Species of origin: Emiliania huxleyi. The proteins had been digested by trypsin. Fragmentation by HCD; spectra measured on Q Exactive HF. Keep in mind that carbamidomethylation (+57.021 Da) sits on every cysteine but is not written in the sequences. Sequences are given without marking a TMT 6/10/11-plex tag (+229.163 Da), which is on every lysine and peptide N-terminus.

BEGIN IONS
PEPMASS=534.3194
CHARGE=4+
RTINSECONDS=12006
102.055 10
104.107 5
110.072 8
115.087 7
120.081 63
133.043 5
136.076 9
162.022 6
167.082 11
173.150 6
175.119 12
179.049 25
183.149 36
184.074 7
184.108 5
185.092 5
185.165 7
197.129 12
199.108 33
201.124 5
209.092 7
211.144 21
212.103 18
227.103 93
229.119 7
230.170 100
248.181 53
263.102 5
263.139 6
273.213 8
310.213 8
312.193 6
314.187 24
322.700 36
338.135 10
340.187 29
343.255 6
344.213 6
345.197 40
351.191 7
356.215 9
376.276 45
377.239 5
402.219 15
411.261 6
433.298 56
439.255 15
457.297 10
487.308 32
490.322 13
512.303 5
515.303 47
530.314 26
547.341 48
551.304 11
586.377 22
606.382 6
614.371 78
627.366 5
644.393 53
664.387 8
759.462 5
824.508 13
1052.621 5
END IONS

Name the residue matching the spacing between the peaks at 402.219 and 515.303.
The residue mass of leucine or isoleucine (L/I) is 113.084, which matches the gap of 113.084.

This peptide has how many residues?
The peptide is 16 residues long.

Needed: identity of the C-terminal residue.
K, that is, lysine.

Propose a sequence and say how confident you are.
1. N(deam)GLVPIVEPEIVPNGK, 98%

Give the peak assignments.
230.17 -> intact tag, 227.10 -> internal EP, 614.37 -> b4+, 433.30 -> y2+, 644.39 -> y4+, 547.34 -> y3+, 515.30 -> b3+, 376.28 -> y1+, 345.20 -> b1+, 322.70 -> y4++, 183.15 -> internal PI-CO, 199.11 -> internal EP-CO, 487.31 -> a3+, 340.19 -> internal PEI, 530.31 -> y3-NH3+, 314.19 -> y4-NH3++, 586.38 -> a4+, 211.14 -> internal PI, 212.10 -> internal PN, 439.26 -> internal PIVE, 402.22 -> b2+, 824.51 -> b6+, 197.13 -> internal VP, 102.06 -> imm E, 310.21 -> internal LVP, 209.09 -> internal EP-H2O, 229.12 -> internal VE, 201.12 -> internal VE-CO, 184.11 -> internal PN-CO, 1052.62 -> b8+, 627.37 -> y4-NH3+

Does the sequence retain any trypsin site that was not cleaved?
No, none.

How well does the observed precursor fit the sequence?
Calc. m/z 534.3186, error +1.6 ppm.

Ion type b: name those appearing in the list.
b1, b2, b3, b4, b6 and b8.